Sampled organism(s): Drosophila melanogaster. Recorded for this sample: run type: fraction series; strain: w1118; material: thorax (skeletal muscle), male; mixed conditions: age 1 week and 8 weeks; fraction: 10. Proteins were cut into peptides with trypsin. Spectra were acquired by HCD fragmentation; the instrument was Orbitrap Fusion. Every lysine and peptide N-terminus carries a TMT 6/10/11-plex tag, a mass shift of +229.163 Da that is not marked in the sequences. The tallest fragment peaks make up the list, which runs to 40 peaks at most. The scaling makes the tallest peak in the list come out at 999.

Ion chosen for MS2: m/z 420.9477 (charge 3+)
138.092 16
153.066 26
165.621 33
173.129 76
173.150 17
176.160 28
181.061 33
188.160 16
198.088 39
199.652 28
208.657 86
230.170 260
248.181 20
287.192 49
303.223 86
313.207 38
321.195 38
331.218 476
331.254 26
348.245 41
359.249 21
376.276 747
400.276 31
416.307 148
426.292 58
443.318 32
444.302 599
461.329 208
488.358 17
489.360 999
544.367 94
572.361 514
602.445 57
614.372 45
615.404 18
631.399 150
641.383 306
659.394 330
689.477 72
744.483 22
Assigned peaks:
376.28 y1 +K
489.36 y2 +L
602.45 y3 +I
689.48 y4 +S
331.22 b1 +T
444.30 b2 +I
572.36 b3 +Q
659.39 b4 +S
359.25 y1-17
426.29 b2-18
641.38 b4-18
303.22 a1
416.31 a2
544.37 a3
631.40 a4
230.17 cleaved tag
Proposed sequence: TIQSILK - probable; alternatively TLQSLIK - outside chance
The sequence fits with Ile and with Leu.
Modified residues: only the fixed ones | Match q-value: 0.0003 | Precursor neutral mass: 1259.821 Da | Order not shown by the fragments: none